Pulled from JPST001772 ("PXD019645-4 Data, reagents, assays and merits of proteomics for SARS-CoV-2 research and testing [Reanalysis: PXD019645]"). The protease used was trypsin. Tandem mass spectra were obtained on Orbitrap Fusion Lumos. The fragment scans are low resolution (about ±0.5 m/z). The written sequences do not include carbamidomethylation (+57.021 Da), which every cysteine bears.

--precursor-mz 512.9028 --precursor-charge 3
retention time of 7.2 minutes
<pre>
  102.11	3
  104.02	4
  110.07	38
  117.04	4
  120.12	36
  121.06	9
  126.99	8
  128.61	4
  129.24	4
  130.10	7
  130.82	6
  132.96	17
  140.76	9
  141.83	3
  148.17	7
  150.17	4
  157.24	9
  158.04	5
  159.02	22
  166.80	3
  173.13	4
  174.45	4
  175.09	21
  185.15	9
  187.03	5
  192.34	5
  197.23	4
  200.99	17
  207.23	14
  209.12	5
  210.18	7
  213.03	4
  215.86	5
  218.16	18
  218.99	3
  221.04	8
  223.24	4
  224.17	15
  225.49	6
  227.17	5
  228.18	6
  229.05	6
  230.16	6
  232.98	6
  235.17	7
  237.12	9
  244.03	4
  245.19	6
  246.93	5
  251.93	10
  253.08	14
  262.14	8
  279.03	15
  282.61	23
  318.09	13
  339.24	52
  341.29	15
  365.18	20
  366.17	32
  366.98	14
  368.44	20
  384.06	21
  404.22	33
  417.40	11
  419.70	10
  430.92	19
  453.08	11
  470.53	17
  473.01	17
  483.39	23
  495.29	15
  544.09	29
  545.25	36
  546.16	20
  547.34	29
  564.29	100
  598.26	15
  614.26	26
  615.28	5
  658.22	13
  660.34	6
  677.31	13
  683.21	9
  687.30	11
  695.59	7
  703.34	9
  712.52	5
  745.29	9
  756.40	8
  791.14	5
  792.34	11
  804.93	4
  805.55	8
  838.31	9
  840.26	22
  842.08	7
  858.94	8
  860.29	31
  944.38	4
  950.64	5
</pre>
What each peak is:
175.09	y1+ +R
404.22	y3+ +TK
564.29	y4+ +C
282.61	y4++
677.31	y5+ +I
339.24	y5++
792.34	y6+ +D
470.53	y7++ +F
703.34	y11++
384.06	b3+ +MDH
598.26	b5+ +VD
745.29	b6+ +F
860.29	b7+ +D
660.34	y5-NH3+
229.05	b2-H2O+
366.17	b3-H2O+
430.92	b7++ or y10+++
110.07	imm(H)
120.12	imm(F)
Call: MDHVDFDICTKR [99%]
Modifications: only the fixed ones
Formula: C64H101N19O21S2
Calculated monoisotopic mass: 1535.6861 Da
Precursor mass error: +0.3 ppm
Intensity explained: 38%
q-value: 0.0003